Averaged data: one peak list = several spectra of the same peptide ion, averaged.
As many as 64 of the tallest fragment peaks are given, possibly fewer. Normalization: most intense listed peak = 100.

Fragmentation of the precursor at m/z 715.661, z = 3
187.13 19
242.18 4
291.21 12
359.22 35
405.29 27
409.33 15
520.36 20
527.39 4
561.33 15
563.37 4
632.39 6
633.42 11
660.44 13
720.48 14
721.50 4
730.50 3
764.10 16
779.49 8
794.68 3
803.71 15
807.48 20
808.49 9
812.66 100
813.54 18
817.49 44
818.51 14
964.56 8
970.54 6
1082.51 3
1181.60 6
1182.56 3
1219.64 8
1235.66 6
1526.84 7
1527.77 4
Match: DGWYPPGHGDVFPSLN[Deamidated]NSGK
Certainty: 85%
Also possible: DGWYPPGHGDVFPSLNN[Deamidated]SGK, 10%
Same sequence; the site is what is uncertain.
Explained intensity: 76%
Annotation (top candidate): y3 (291.21); y4 (405.29); y5 (520.36); y6 (633.42); y7 (720.48); y8 (817.49); y8(2+) (409.33); y9 (964.56); y12 (1235.66); y15 (1526.84); y15(2+) (764.10); y16(2+) (812.66); b3 (359.22); b10 (1082.51); b11 (1181.60); y2-17 (187.13); y16-18(2+) (803.71); y7 isotope (721.50); y8 isotope (818.51); b11 isotope (1182.56); y15 isotope (1527.77)

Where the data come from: Taxon: Zea mays. Fragmentation | HCD. Fragment tolerance: 0.5 m/z.